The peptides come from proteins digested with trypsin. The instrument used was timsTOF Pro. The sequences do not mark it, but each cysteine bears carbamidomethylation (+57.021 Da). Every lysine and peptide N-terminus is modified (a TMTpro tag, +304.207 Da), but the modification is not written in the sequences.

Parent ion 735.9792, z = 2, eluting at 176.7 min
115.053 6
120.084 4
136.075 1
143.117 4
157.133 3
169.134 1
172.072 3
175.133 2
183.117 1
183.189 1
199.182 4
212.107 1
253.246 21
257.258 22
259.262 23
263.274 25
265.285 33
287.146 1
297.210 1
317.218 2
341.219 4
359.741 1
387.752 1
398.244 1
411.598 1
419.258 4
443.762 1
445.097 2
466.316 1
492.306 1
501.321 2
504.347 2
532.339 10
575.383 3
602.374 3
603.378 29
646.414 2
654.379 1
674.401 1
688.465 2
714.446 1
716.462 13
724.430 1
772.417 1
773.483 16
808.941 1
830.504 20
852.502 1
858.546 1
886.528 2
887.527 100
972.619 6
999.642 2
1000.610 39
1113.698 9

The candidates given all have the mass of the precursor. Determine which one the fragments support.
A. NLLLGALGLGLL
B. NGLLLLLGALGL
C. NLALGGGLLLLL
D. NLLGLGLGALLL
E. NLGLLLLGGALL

Final answer: C, NLALGGGLLLLL. b and y ions matched: 3 for A, 1 for B, 9 for C, 3 for D and 2 for E.

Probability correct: 99%
Matched peaks:
  172.072 GGG internal
  341.219 GGLL internal
  419.258 b(1)+
  504.347 a(2)+
  532.339 b(2)+
  575.383 a(3)+
  603.378 b(3)+
  688.465 a(4)+
  716.462 b(4)+
  773.483 b(5)+
  830.504 b(6)+
  887.527 b(7)+
  972.619 a(8)+
  1000.610 b(8)+
  1113.698 b(9)+